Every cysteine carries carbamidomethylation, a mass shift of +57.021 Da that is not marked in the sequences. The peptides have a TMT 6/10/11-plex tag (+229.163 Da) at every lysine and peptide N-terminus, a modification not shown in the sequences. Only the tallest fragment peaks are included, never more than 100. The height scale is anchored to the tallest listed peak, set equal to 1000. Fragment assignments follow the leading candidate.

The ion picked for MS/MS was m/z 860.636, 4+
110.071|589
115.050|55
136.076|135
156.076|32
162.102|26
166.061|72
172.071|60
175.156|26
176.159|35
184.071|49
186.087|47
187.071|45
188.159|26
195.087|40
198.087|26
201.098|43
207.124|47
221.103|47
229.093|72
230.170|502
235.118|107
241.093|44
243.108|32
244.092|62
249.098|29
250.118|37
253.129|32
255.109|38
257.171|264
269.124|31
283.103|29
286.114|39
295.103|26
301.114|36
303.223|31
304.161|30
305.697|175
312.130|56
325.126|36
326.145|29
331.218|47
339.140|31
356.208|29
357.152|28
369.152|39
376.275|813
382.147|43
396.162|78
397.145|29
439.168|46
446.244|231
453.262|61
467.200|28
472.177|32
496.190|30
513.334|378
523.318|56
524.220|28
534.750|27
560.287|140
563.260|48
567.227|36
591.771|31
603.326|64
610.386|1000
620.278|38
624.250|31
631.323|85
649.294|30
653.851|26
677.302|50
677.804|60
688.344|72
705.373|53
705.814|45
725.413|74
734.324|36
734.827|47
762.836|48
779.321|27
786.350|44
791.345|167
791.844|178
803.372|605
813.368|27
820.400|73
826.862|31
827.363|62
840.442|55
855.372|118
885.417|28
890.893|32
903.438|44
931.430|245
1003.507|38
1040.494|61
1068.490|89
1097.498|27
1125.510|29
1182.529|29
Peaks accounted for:
610.39 → y3
376.28 → y1
803.37 → b6
110.07 → Imm-H
230.17 → intact tag
513.33 → y2
257.17 → y2^2
931.43 → b7
446.24 → b2
791.84 → b17^2 isotope
305.70 → y3^2
791.35 → b17^2
560.29 → b3
136.08 → Imm-Y
855.37 → b19^2
235.12 → internal-PH
1068.49 → b8
631.32 → b4
725.41 → y4
688.34 → b5
229.09 → internal-GGGG
603.33 → a4
244.09 → internal-DQ
1040.49 → a8
172.07 → internal-GGG
677.80 → b13^2 isotope
840.44 → y5
115.05 → internal-GG
677.30 → b13^2
762.84 → b16^2
563.26 → b9^2
331.22 → b1
207.12 → internal-PH-CO
186.09 → internal-NA
734.83 → b15^2 isotope
705.81 → b14^2
187.07 → internal-GE
903.44 → a7
786.35 → b6-NH3
195.09 → internal-HG
1003.51 → y6
620.28 → b11^2
734.32 → b15^2
301.11 → internal-DNA
243.11 → internal-NAG
890.89 → b20^2
303.22 → a1
826.86 → b18^2
591.77 → b10^2
1182.53 → b10
1125.51 → b9
534.75 → b8^2
Best candidate: TDNAGDQHGGGGGGGGGAGAAGGGGGGENYDDPHK
Probability: 0.99
Competing matches: n/a
Molecular formula: C132[13C]8H209N45[15N]2O55
Theoretical neutral mass: 3438.5211 Da
Bond coverage: 25 of 34
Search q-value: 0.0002
Taxon: Homo sapiens
Stretches of unproven order: A21-N29

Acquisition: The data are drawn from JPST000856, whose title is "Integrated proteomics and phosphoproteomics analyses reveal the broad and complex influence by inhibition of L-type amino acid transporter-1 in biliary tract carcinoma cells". The biological source of the sample is Homo sapiens. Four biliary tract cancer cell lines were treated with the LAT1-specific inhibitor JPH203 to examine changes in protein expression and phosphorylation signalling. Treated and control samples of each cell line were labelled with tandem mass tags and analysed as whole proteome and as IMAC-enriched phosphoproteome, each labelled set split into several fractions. The sample: strain: KKU-100; material: biliary tract cancer cells; extract: whole proteome. The digesting enzyme was trypsin. Which instrument? Q Exactive.